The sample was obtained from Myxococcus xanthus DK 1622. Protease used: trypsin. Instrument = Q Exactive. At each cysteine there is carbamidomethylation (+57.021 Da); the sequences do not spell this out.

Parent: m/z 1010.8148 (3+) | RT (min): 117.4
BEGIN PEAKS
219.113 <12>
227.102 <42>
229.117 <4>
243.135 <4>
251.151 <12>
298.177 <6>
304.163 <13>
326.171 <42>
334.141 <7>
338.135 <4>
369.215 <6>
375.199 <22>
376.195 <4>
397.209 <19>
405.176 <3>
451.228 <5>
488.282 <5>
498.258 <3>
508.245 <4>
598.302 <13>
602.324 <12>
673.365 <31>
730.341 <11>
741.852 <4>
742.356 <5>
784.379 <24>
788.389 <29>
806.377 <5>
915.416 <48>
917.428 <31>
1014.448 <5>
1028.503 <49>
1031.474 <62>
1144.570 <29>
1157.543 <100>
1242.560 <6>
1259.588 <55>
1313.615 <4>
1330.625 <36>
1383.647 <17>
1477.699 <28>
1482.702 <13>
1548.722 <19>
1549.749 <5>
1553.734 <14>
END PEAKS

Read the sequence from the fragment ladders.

Precursor at m/z 1010.8148 and 3+, hence neutral mass 3029.423 Da.

y ladder, starting at 19.018 for water plus a proton, read from the C-terminus:
y2 304.163: +285.145 = tentatively E + R, or V + W, order unknown
y3 375.199: +71.036 = A
y4 488.282: +113.083 = L/I
y5 602.324: +114.042 = N
y6 673.365: +71.041 = A
y7 788.389: +115.024 = D
y8 917.428: +129.039 = E
y9 1031.474: +114.046 = N
y10 1144.570: +113.096 = L/I
y11 1259.588: +115.018 = D
y12 1330.625: +71.037 = A
y13 1477.699: +147.074 = F
y14 1548.722: +71.023 = A
Remainder from the last y ion to MH+: 1481.71 = a gap of unknown composition

Take a proton (1.007) as the start and read the b series from the N-terminus:
b2 251.151: +250.144 = tentatively H + L/I, order unknown
b4 451.228: +200.077 = tentatively A + E, order unknown
b5 598.302: +147.074 = F
b6 784.379: +186.077 = W
b7 915.416: +131.037 = M
b8 1028.503: +113.087 = L/I
b9 1157.543: +129.040 = E
b11 1383.647: +226.104 = tentatively E + P, order unknown
b12 1482.702: +99.055 = V
b13 1553.734: +71.032 = A

From these steps alone: (250.144 Da)(200.077 Da)FWMLE(226.104 Da)VAFADLNEDANLA(285.145 Da). L is written for L/I.

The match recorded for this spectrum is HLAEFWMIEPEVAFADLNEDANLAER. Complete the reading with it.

HL weighs 250.143, for the gap of 250.144.
AE weighs 200.080, for the gap of 200.077.
PE weighs 226.095, for the gap of 226.104.
ER weighs 285.144, for the gap of 285.145.
The whole peptide comes to 3029.423 Da, against 3029.423 measured.

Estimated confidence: very strong
Fragment assignments:
* 219.113 = int(AF)
* 227.102 = int(EP)
* 229.117 = int(EV)
* 243.135 = int(IE)
* 251.151 = b2+
* 304.163 = y2+
* 326.171 = int(PEV)
* 334.141 = int(FAD)
* 375.199 = y3+
* 397.209 = int(PEVA)
* 405.176 = int(AFAD)
* 451.228 = b4+
* 488.282 = y4+
* 598.302 = b5+
* 602.324 = y5+
* 673.365 = y6+
* 730.341 = y13-H2O++
* 741.852 = b12++
* 742.356 = b12++ 13C
* 784.379 = b6+
* 788.389 = y7+
* 915.416 = b7+
* 917.428 = y8+
* 1014.448 = y9-NH3+
* 1028.503 = b8+
* 1031.474 = y9+
* 1144.570 = y10+
* 1157.543 = b9+
* 1242.560 = y11-NH3+
* 1259.588 = y11+
* 1313.615 = y12-NH3+
* 1330.625 = y12+
* 1383.647 = b11+
* 1477.699 = y13+
* 1482.702 = b12+
* 1548.722 = y14+
* 1553.734 = b13+